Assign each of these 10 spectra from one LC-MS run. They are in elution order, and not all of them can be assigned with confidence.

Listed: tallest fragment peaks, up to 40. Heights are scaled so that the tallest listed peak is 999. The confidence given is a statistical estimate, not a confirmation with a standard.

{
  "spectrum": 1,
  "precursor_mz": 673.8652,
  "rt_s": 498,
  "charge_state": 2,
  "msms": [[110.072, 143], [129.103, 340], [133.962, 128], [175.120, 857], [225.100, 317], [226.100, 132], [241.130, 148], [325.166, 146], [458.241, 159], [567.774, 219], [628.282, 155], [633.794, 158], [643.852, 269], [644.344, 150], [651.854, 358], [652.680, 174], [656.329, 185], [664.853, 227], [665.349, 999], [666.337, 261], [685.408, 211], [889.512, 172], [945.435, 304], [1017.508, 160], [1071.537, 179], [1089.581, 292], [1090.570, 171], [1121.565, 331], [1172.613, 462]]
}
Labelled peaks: y1 (175.12) | y6 (685.41) | y8 (889.51) | y10 (1089.58) | b4 (458.24) | b9 (945.44) | b11 (1172.61) | b2-NH3 (241.13) | precursor-H2O++ (664.85) | precursor-NH3++ (665.35)
Peptide call: TRAEGFGPEVKR (likely, 75%); alternatively other (unlikely, 25%)
Measured neutral mass: 1345.716 Da

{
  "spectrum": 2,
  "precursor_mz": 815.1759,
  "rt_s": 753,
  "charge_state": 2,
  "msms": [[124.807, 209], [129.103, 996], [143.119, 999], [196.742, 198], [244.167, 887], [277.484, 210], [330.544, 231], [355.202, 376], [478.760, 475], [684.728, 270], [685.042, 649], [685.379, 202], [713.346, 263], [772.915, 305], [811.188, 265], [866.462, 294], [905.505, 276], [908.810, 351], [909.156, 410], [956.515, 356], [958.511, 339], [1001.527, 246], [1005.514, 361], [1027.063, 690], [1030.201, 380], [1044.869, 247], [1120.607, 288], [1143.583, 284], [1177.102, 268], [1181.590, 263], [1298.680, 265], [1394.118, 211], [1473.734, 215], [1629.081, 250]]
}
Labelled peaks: no ion series assigned
Peptide call: no peptide assigned
Measured neutral mass: 1628.337 Da

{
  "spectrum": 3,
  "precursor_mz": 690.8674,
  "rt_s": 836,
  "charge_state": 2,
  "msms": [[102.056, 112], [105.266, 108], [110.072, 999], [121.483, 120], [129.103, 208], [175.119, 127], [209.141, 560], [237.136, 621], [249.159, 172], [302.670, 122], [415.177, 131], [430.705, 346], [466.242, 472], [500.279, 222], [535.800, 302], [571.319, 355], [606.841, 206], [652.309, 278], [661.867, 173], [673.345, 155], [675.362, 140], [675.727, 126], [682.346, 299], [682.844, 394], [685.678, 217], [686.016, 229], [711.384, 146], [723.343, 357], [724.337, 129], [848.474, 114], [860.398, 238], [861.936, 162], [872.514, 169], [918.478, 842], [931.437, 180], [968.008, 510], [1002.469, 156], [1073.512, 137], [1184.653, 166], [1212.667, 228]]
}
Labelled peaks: no ion series assigned
Peptide call: no confident match
Measured neutral mass: 1379.720 Da
Seems to contain ions of: HVLVRHEQAAAHAADGYAR, 3+, precursor 691.36. Ions: y1 (175.12) | b2 (237.14) | y4 (466.24) | y6 (652.31) | y7 (723.34) | y8 (860.40) | y9 (931.44) | y10 (1002.47) | y11 (1073.51) | b11 (1212.67)

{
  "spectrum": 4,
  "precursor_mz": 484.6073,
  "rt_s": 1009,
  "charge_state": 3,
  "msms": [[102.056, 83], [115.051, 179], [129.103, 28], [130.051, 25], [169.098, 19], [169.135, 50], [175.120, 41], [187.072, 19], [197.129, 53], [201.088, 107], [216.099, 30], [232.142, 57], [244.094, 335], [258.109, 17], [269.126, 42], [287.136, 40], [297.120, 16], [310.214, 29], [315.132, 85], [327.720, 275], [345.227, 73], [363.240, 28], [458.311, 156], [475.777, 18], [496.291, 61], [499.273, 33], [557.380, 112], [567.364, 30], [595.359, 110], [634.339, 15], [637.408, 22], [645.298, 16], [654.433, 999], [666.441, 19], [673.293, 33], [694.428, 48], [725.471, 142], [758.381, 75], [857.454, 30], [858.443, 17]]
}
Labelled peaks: no ion series assigned
Peptide call: none found
Measured neutral mass: 1450.800 Da
Seems to contain ions of: GGEAPVILGR, 2+, precursor 484.78. Ions: b2 (115.05) | y1 (175.12) | y2 (232.14) | b3 (244.09) | b4 (315.13) | y3 (345.23) | y4 (458.31) | y5 (557.38) | y6 (654.43) | y7 (725.47)

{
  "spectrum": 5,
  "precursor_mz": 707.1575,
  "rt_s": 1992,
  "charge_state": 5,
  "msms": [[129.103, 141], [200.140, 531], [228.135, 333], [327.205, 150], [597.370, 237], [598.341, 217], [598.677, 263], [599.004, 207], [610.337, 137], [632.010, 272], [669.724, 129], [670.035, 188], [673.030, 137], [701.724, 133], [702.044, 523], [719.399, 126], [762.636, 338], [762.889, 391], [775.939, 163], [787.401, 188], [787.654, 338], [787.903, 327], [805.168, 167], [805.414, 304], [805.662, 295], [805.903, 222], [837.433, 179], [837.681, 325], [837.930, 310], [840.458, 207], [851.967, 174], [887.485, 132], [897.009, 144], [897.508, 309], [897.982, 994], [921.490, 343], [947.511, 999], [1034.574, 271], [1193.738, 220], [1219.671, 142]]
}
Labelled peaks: no ion series assigned
Peptide call: unassigned
Measured neutral mass: 3530.751 Da

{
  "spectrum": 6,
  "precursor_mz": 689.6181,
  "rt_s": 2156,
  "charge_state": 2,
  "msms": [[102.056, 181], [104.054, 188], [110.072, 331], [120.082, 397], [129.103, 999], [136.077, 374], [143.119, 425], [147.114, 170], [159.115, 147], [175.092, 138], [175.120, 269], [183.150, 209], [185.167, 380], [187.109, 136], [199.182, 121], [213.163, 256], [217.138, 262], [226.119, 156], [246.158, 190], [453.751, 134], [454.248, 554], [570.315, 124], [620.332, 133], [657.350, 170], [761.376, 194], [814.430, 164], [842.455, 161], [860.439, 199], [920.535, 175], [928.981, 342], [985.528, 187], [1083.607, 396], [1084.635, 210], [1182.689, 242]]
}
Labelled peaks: no ion series assigned
Peptide call: none found
Measured neutral mass: 1377.222 Da

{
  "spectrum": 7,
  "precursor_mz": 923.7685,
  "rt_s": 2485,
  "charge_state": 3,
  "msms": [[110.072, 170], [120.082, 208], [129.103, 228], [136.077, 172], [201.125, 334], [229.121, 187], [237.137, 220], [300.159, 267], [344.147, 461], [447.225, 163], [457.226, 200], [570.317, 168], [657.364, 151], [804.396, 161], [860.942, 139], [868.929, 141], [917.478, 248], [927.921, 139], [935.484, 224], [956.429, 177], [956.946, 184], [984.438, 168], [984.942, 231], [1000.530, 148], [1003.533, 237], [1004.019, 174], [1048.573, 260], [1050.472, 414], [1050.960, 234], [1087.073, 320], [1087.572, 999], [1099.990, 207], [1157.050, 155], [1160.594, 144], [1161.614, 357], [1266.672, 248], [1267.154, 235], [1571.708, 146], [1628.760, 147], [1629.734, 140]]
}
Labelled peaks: no ion series assigned
Peptide call: unassigned
Measured neutral mass: 2768.284 Da

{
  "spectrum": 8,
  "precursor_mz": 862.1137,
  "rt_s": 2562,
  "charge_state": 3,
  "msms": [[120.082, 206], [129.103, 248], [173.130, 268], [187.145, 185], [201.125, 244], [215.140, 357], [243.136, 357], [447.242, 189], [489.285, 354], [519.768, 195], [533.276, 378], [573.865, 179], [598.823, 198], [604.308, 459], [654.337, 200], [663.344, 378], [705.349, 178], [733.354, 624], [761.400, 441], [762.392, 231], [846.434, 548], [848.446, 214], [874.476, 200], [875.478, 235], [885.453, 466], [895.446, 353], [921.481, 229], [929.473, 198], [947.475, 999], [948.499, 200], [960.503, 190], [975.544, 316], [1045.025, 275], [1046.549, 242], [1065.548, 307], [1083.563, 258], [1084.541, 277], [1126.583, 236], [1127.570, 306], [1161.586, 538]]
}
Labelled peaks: no ion series assigned
Peptide call: none found
Measured neutral mass: 2583.319 Da

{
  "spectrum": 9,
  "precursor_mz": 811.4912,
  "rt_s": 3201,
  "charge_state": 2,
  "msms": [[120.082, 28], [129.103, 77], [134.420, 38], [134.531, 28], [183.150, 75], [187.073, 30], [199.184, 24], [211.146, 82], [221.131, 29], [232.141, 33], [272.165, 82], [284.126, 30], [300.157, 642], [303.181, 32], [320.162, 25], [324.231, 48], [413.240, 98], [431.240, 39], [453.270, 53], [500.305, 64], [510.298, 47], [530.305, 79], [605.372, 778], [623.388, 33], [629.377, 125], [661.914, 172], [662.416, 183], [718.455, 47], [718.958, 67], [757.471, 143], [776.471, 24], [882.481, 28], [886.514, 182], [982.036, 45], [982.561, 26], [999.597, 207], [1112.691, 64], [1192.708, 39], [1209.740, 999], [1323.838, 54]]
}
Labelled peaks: no ion series assigned
Peptide call: not identified
Measured neutral mass: 1620.968 Da

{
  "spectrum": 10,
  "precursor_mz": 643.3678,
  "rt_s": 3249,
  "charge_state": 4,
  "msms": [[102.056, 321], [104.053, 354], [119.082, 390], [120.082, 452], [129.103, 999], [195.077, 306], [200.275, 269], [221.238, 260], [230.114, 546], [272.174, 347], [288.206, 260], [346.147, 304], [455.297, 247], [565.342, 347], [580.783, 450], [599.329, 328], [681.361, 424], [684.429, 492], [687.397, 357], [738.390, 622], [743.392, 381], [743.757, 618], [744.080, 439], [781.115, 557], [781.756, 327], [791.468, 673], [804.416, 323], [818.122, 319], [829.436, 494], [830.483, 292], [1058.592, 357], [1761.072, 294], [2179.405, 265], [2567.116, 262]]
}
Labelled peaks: y2 (288.21) | y9++ (565.34) | y13++ (791.47) | y19+++ (781.12) | b2 (230.11) | immonium E (102.06) | immonium F (120.08)
Peptide call: TQLLEFEKPLLELEQKITELR (possible, 60%); alternatively other (possible, 40%)
Measured neutral mass: 2569.442 Da

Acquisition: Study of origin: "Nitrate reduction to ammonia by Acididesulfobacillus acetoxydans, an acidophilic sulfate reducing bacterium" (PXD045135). Species: Acididesulfobacillus acetoxydans. The sample: strain: DSM 29876; material: cells; medium: anoxic basal medium with glycerol and yeast extract; time: mid-exponential phase; treatment: nitrate as electron acceptor (20 mM nitrate). Digestion of the proteins employed trypsin. Instrument: Orbitrap Exploris 480 (fragmentation by HCD).